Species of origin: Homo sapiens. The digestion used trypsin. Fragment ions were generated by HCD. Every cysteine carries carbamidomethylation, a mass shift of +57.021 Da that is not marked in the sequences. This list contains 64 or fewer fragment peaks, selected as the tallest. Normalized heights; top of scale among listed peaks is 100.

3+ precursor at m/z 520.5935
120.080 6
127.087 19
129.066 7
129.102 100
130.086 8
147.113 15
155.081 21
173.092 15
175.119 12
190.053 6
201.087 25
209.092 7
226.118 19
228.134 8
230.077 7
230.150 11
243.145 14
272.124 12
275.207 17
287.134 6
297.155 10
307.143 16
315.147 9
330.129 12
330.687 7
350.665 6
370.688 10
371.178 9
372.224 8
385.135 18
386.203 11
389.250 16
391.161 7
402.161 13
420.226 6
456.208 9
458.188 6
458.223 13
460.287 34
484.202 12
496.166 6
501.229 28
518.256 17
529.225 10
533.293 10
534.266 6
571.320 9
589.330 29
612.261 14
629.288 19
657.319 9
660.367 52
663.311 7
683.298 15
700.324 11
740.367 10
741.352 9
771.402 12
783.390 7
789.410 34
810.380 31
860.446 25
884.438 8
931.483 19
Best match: (+43.01)-KDDVQAAEAEANKK, 0.99
Calculated monoisotopic mass: 1558.7587 Da | Precursor error: -0.0 ppm | Protein: Neuromodulin (GAP43, P17677) | Position in protein: 56-69 | Neutral mass: 1558.759 Da | Order taken from the database: K1-D2
What each peak is: 129.102 = y1-18, 660.367 = y6, 460.287 = y4, 789.410 = y7, 589.330 = y5, 501.229 = b4, 860.446 = y8, 201.087 = internal-AE, 629.288 = b5, 931.483 = y9, 385.135 = b3-17, 275.207 = y2, 389.250 = y3, 173.092 = internal-AE-28, 683.298 = b6-17, 147.113 = y1, 612.261 = b5-17, 243.145 = internal-NK, 402.161 = b3, 771.402 = y7-18, 330.129 = internal-DDV, 484.202 = b4-17, 272.124 = internal-AAE, 386.203 = y7-18^2, 700.324 = b6, 315.147 = b5^2, 571.320 = y5-18, 228.134 = internal-VQ, 372.224 = y3-17, 130.086 = y1-17, 330.687 = y6^2, 350.665 = b6^2, 458.188 = internal-DDVQ, 287.134 = b2